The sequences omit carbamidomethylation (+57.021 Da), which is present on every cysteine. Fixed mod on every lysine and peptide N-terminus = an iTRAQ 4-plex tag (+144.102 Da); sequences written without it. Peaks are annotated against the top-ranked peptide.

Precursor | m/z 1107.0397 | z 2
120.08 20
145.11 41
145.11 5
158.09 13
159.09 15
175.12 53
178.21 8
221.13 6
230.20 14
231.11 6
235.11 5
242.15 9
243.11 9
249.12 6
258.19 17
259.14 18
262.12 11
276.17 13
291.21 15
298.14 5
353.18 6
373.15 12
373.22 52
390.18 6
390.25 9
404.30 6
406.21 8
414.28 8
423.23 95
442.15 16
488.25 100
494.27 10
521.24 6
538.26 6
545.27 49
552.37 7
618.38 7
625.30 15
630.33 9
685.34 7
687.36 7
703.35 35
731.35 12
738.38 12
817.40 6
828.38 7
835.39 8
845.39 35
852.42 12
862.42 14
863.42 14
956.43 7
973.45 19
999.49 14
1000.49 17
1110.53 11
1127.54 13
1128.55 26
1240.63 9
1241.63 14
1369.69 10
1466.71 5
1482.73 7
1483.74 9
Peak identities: 175.12 = y1+ +R, 276.17 = y2+ +T, 423.23 = y3+ +F, 538.26 = y4+ +D, 625.30 = y5+ +S, 738.38 = y6+ +L, 852.42 = y7+ +N, 999.49 = y8+ +F, 1127.54 = y9+ +Q, 1240.63 = y10+ +I, 1482.73 = y12+ +NQ, 863.42 = y14++ +GW, 258.19 = b1+ +L, 373.22 = b2+ +D, 488.25 = b3+ +D, 545.27 = b4+ +G, 731.35 = b5+ +W, 845.39 = b6+ +N, 973.45 = b7+ +Q, 158.09 = y1-NH3+, 259.14 = y2-NH3+, 406.21 = y3-NH3+, 521.24 = y4-NH3+, 835.39 = y7-NH3+, 1110.53 = y9-NH3+, 956.43 = b7-NH3+, 230.20 = a1+, 703.35 = a5+, 817.40 = a6+, 221.13 = FT-CO internal, 231.11 = FT-H2O internal, 242.15 = QI internal, 243.11 = NQ internal, 249.12 = FT internal, 262.12 = FN internal, 390.18 = QFN internal, 120.08 = immonium F, 159.09 = immonium W, 145.11 = cleaved tag, 1000.49 = y8+ isotope, 1483.74 = y12+ isotope
Potential peptides:
  LDDGWNQIQFNLSDFTR 0.99
Calculated monoisotopic mass: 2212.0671 Da; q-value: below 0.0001; Protein: Cilia- and flagella-associated protein 20 (Cfap20, Q8BTU1); Protein positions: 125-141; Neutral mass: 2212.065 Da

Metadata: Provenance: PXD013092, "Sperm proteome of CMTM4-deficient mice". Sampled organism(s): Mus musculus. Experimental condition: material: sperm; itraq mix: Cmtm4 knockout and wild type. Protease for the digest: trypsin. These spectra were measured on Q Exactive.